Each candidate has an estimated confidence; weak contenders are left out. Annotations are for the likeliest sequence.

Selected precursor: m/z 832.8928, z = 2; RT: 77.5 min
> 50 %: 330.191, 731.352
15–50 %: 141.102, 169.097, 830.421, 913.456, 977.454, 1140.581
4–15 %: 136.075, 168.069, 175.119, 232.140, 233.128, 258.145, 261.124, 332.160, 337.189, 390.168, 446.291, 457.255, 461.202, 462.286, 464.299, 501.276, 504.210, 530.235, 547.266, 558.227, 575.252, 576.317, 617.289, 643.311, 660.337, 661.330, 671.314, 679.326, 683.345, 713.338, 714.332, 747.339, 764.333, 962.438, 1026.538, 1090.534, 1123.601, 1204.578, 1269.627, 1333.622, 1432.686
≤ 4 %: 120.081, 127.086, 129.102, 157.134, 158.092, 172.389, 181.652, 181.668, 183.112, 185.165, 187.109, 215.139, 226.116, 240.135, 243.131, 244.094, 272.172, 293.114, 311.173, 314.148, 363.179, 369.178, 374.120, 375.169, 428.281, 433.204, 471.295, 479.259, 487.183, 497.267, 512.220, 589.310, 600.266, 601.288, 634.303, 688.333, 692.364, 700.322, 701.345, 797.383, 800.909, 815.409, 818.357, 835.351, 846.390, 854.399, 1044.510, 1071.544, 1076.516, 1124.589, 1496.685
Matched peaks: 175.119 y1 +R, 232.140 y2 +G, 363.179 y3 +M, 547.266 y5 +PS, 634.303 y6 +S, 731.352 y7 +P, 830.421 y8 +V, 977.454 y9 +M[Oxidation], 1090.534 y10 +L, 1204.578 y11 +N, 1333.622 y12 +E, 1496.685 y13 +Y, 169.097 b2 +AP, 332.160 b3 +Y, 461.202 b4 +E, 575.252 b5 +N, 688.333 b6 +L, 158.092 y1-17, 530.235 y5-17, 713.338 y7-18, 913.456 y9-64, 1026.538 y10-64, 1140.581 y11-64, 1269.627 y12-64, 1432.686 y13-64, 314.148 b3-18, 141.102 a2, 433.204 a4, 660.337 a6, 233.128 int. PY-28, 244.094 int. EN, 261.124 int. PY, 293.114 int. YE, 369.178 int. PSPS, 375.169 int. NLM[Oxidation], 390.168 int. PYE, 504.210 int. PYEN, 617.289 int. PYENL, 136.075 imm(Y)
Candidate: APYENLM[Oxidation]VPSPSMGR, secure, 99%
Modifications: oxidation on M7; Calculated monoisotopic mass: 1663.7698 Da; Error: +0.7 ppm; Share of listed intensity explained: 61%; Bonds covered: 12 of 14; Source protein: MPT51/MPB51 antigen (mpt51, P9WQN7); Protein's organism: Mycobacterium tuberculosis; Measured neutral mass: 1663.771 Da; Order not shown by the fragments: A1-P2, P11-S12

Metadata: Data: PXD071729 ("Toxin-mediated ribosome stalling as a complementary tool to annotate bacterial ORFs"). This one is from Mycobacterium tuberculosis H37Rv. Proteolytic enzyme: trypsin. Acquired on Orbitrap Eclipse.